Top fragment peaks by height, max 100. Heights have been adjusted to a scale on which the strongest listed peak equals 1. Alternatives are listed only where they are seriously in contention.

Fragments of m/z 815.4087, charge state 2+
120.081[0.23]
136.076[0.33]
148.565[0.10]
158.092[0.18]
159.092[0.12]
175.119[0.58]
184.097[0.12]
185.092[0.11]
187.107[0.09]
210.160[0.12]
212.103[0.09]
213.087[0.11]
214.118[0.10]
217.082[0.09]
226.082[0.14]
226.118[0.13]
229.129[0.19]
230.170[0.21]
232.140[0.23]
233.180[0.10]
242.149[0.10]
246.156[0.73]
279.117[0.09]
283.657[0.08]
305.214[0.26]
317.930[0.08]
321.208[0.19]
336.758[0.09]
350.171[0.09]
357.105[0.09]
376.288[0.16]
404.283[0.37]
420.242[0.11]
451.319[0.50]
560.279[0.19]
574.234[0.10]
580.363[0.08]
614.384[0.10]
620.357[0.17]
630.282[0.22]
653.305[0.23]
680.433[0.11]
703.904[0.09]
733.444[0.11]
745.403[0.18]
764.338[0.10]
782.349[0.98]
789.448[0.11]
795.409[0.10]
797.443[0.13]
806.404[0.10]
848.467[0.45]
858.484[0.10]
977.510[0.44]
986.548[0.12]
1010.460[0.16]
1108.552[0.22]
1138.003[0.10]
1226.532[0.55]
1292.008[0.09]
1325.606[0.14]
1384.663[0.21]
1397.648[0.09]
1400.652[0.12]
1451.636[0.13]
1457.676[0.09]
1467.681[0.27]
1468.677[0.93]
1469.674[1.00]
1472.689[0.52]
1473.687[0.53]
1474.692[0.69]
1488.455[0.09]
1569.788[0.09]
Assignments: 175.119 -> y1, 246.156 -> y2, 653.305 -> y5, 782.349 -> y6, 1010.460 -> y8, 1226.532 -> y10, 404.283 -> b1, 620.357 -> b3, 733.444 -> b4, 848.467 -> b5, 977.510 -> b6, 1108.552 -> b7, 1384.663 -> b9, 158.092 -> y1-17, 229.129 -> y2-17, 764.338 -> y6-18, 376.288 -> a1, 806.404 -> precursor-18^2, 120.081 -> Imm-F, 305.214 -> whole tag
Peptide: [TMTpro]-VSEIDEMFEAR
Assignment confidence: high, 99%
Mods: a TMTpro tag on the N-terminus; Formula: C64[13C]7H113N15[15N]2O24S; Error: -0.7 ppm; Share of listed intensity explained: 39%; Cleavages seen: 8 of 10; Protein: Cholesterol transporter ABCA5 (Abca5, Q8K448); Location: 545-555; Taxon: Mus musculus; Stretches of unproven order: S2-E3, F8-E9

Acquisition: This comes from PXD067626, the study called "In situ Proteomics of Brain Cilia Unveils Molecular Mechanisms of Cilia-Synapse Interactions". Material from Mus musculus was analysed. The sample: extract: streptavidin-enriched biotinylated proteins; fraction: fraction 2. Protease used: trypsin. How were the ions fragmented? By HCD.